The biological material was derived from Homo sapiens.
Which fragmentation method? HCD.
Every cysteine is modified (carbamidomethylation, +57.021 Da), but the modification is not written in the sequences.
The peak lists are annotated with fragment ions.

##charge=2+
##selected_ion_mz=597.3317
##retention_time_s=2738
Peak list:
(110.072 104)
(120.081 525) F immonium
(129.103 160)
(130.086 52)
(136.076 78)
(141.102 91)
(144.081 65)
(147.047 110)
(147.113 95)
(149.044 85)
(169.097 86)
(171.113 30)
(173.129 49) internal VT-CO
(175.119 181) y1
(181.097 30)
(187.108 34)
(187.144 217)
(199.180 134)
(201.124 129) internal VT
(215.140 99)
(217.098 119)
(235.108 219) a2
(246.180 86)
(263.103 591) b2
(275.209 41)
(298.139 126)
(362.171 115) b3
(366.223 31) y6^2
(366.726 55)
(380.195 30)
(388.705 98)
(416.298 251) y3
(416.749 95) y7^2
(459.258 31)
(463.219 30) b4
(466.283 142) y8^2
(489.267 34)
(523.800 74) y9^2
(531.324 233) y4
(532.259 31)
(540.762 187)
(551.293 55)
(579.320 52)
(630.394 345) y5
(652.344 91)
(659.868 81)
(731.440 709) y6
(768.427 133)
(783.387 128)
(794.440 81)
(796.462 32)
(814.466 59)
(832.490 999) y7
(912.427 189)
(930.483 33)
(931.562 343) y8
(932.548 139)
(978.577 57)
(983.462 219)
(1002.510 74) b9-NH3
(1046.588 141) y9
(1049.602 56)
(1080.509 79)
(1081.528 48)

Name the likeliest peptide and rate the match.
1. FN[Deamidated]VTTVDLKR	secure

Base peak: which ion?
The ion observed at m/z 832.490 is y7. It represents the last 7 residues (TTVDLKR), charge 1+.

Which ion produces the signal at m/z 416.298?
m/z 416.298 corresponds to y3, i.e. the last 3 residues (LKR), charge 1+.

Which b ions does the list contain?
b2, b3 and b4.

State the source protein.
Chloride intracellular channel protein 5 (CLIC5, Q9NZA1), residues 208 to 217; the same sequence is also encoded elsewhere (other genes: 1).